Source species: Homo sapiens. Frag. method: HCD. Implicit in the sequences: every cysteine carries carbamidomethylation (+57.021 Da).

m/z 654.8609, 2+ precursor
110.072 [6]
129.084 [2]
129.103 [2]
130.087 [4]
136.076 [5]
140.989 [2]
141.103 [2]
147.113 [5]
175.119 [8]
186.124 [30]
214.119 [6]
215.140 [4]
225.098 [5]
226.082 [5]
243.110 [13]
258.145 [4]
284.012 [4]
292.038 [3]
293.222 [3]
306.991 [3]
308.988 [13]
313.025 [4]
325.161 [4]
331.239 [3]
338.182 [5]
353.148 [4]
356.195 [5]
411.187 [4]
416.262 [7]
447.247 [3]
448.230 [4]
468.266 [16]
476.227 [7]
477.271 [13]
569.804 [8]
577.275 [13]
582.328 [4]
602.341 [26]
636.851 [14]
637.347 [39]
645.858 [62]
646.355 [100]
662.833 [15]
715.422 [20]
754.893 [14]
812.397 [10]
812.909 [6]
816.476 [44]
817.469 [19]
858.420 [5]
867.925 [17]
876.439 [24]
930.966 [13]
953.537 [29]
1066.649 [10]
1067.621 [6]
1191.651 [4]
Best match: QNLHTLWLQR [99%]
Modified residues: none; Chemical formula: C59H93N19O15; Error: -2.0 ppm; Bond coverage: 7 of 9; From protein: Leucine-rich repeat-containing protein 39 (LRRC39, Q96DD0); Species: Homo sapiens; Observed mass: 1307.707 Da
Interpreted peaks:
110.07  Imm-H
175.12  y1
215.14  internal TL
225.10  b2-H2O
226.08  b2-NH3
243.11  b2
338.18  b3-H2O
356.20  b3
416.26  y3
468.27  y7-H2O(2+)
476.23  b4-NH3
477.27  y7(2+)
577.28  b5-NH3
582.33  y9-NH3(2+)
602.34  y4
645.86  precursor-H2O(2+)
646.36  precursor-NH3(2+)
715.42  y5
816.48  y6
876.44  b7-NH3
953.54  y7